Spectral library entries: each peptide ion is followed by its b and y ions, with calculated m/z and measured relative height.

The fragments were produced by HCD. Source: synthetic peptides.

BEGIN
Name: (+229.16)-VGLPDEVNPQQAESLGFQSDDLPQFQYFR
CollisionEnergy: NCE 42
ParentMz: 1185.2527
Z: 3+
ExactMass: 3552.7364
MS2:
(175.119 | 28) "y1"
(322.187 | 13) "y2"
(329.239 | 27) "b1"
(386.260 | 46) "b2"
(485.251 | 16) "y3"
(499.344 | 100) "b3"
(613.309 | 11) "y4"
(711.424 | 55) "b5"
(760.378 | 9) "y5"
(840.466 | 60) "b6"
(888.436 | 5) "y6"
(939.535 | 28) "b7"
(985.489 | 54) "y7"
(1053.578 | 61) "b8"
(1098.573 | 24) "y8"
(1213.600 | 7) "y9"
(1278.689 | 5) "b10"
(1415.659 | 3) "y11"
END

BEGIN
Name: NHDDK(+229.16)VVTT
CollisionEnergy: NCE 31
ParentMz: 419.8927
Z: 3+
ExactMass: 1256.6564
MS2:
(120.066 | 41) "y1"
(221.113 | 30) "y2"
(252.109 | 43) "b2"
(367.136 | 5) "b3"
(419.250 | 7) "y4"
(420.214 | 87) "b5(2+)"
(469.748 | 100) "b6(2+)"
(482.163 | 8) "b4"
(519.282 | 23) "b7(2+)"
END

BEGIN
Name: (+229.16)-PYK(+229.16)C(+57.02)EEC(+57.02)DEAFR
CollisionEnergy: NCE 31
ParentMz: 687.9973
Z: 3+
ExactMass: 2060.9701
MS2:
(175.119 | 35) "y1"
(322.187 | 3) "y2"
(393.224 | 24) "y3"
(424.276 | 12) "b3(2+)"
(490.286 | 5) "b2"
(504.291 | 9) "b4(2+)"
(522.267 | 56) "y4"
(568.812 | 21) "b5(2+)"
(633.334 | 24) "b6(2+)"
(713.349 | 8) "b7(2+)"
(770.862 | 100) "b8(2+)"
(786.853 | 9) "y10(2+)"
(797.325 | 11) "y6"
(835.384 | 64) "b9(2+)"
(868.385 | 8) "y11(2+)"
(870.902 | 56) "b10(2+)"
(926.367 | 15) "y7"
(944.437 | 33) "b11(2+)"
(1055.410 | 4) "y8"
(1215.441 | 5) "y9"
END

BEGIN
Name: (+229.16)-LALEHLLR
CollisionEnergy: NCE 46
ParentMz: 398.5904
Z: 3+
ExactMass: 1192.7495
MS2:
(175.119 | 61) "y1"
(269.677 | 4) "y4(2+)"
(288.203 | 22) "y2"
(343.254 | 98) "b1"
(401.287 | 25) "y3"
(414.291 | 100) "b2"
(527.375 | 19) "b3"
(538.346 | 7) "y4"
(656.418 | 7) "b4"
(667.389 | 2) "y5"
END

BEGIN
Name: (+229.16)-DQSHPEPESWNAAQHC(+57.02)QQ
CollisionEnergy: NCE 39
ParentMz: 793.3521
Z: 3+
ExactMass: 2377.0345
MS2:
(147.076 | 6) "y1"
(275.135 | 3) "y2"
(345.197 | 39) "b1"
(349.177 | 42) "b4(2+)"
(397.703 | 5) "b5(2+)"
(435.166 | 11) "y3"
(462.225 | 37) "b6(2+)"
(473.256 | 45) "b2"
(510.751 | 3) "b7(2+)"
(560.288 | 100) "b3"
(572.225 | 27) "y4"
(575.272 | 10) "b8(2+)"
(615.259 | 1) "y10(2+)"
(618.788 | 8) "b9(2+)"
(697.347 | 84) "b4"
(700.283 | 3) "y5"
(711.828 | 2) "b10(2+)"
(768.849 | 10) "b11(2+)"
(771.320 | 5) "y6"
(794.399 | 2) "b5"
(804.368 | 6) "b12(2+)"
(839.887 | 2) "b13(2+)"
(842.357 | 5) "y7"
(923.442 | 21) "b6"
(956.400 | 3) "y8"
(1142.480 | 2) "y9"
(1229.512 | 2) "y10"
(1455.607 | 2) "y12"
END

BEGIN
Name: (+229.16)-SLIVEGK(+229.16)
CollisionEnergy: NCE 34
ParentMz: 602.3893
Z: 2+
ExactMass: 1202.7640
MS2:
(317.202 | 69) "b1"
(331.208 | 1) "y4(2+)"
(376.276 | 20) "y1"
(430.286 | 96) "b2"
(433.297 | 98) "y2"
(543.370 | 100) "b3"
(562.340 | 76) "y3"
(642.439 | 49) "b4"
(661.408 | 90) "y4"
(771.481 | 35) "b5"
(774.492 | 41) "y5"
(828.503 | 6) "b6"
(887.576 | 20) "y6"
END

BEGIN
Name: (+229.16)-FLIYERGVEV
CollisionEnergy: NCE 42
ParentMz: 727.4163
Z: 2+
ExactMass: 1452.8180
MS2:
(118.086 | 5) "y1"
(247.129 | 4) "y2"
(377.239 | 95) "b1"
(426.217 | 1) "y7(2+)"
(490.323 | 99) "b2"
(526.311 | 16) "b6(2+)"
(554.821 | 8) "b7(2+)"
(559.320 | 29) "y5"
(603.407 | 100) "b3"
(668.877 | 7) "b9(2+)"
(688.362 | 7) "y6"
(766.470 | 38) "b4"
(851.426 | 17) "y7"
(895.513 | 24) "b5"
(964.510 | 17) "y8"
(1051.614 | 2) "b6"
(1077.594 | 22) "y9"
END

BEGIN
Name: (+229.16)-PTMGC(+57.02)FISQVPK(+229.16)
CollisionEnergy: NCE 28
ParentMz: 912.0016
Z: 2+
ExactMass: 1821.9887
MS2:
(376.276 | 7) "y1"
(428.271 | 7) "b2"
(473.328 | 100) "y2"
(559.311 | 8) "b3"
(572.397 | 9) "y3"
(616.333 | 3) "b4"
(700.456 | 4) "y4"
(776.363 | 6) "b5"
(787.488 | 12) "y5"
(900.572 | 3) "y6"
(923.432 | 11) "b6"
(1036.516 | 10) "b7"
(1123.548 | 4) "b8"
(1251.606 | 10) "b9"
(1264.692 | 3) "y9"
(1350.675 | 28) "b10"
(1395.733 | 2) "y10"
END

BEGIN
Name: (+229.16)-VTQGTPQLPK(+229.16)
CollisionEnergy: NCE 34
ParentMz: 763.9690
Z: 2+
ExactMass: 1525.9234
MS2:
(329.239 | 30) "b1"
(376.276 | 8) "y1"
(406.266 | 2) "y5(2+)"
(430.286 | 13) "b2"
(473.328 | 100) "y2"
(558.345 | 13) "b3"
(586.413 | 13) "y3"
(615.366 | 13) "b4"
(714.471 | 2) "y4"
(716.414 | 44) "b5"
(811.524 | 44) "y5"
(912.572 | 3) "y6"
(941.525 | 17) "b7"
(969.593 | 8) "y7"
(1054.609 | 17) "b8"
(1097.652 | 3) "y8"
(1198.699 | 8) "y9"
END

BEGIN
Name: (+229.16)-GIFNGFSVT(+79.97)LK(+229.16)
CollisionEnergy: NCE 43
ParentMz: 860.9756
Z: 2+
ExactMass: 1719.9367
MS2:
(287.192 | 93) "b1"
(376.276 | 100) "y1"
(400.276 | 82) "b2"
(489.360 | 32) "y2"
(547.344 | 28) "b3"
(661.387 | 30) "b4"
(718.409 | 31) "b5"
(865.477 | 21) "b6"
(952.509 | 13) "b7"
END